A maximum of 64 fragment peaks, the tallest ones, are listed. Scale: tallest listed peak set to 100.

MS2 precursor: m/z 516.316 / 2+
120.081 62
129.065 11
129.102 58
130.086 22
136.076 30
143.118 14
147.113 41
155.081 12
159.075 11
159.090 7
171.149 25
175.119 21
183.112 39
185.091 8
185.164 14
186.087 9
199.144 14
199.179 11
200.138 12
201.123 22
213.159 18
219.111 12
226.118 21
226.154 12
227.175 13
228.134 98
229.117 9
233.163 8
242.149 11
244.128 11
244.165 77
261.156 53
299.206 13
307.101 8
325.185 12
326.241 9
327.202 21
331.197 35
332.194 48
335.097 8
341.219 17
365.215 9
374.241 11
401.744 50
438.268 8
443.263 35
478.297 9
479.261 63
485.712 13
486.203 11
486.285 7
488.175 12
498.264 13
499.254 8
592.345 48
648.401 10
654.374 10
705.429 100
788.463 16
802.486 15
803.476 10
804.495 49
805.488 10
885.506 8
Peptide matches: {"GAVVLIFANK": "near certain, 99%"}
Modifications: none; Elemental formula: C49H82N12O12; Calculated mass: 1030.6175 Da; Cleavages seen: 8 of 9; Protein: ADP-ribosylation factor 3 (ARF3, P40940); Protein positions: 118-127; Order taken from the database: G1-A2
Assignments:
147.113 y1 +K
261.156 y2 +N
332.194 y3 +A
479.261 y4 +F
592.345 y5 +I
705.429 y6 +L
804.495 y7 +V
129.065 b2 +GA
228.134 b3 +V
327.202 b4 +V
129.102 y1-H2O
130.086 y1-NH3
244.128 y2-NH3
200.138 a3
299.206 a4
171.149 internal VV-CO
185.164 internal VL-CO
186.087 internal AN
199.144 internal VV
199.179 internal LI-CO
213.159 internal VL
219.111 internal FA
227.175 internal LI
326.241 internal VLI
374.241 internal LIF
120.081 imm(F)

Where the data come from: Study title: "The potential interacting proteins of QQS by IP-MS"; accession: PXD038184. The sample was sourced from Arabidopsis thaliana. Experimental condition: material: anthers; time: flower stage 12-15; extract: immunoprecipitate. Peptides were produced with trypsin as the protease. Run on LTQ, fragmented with HCD.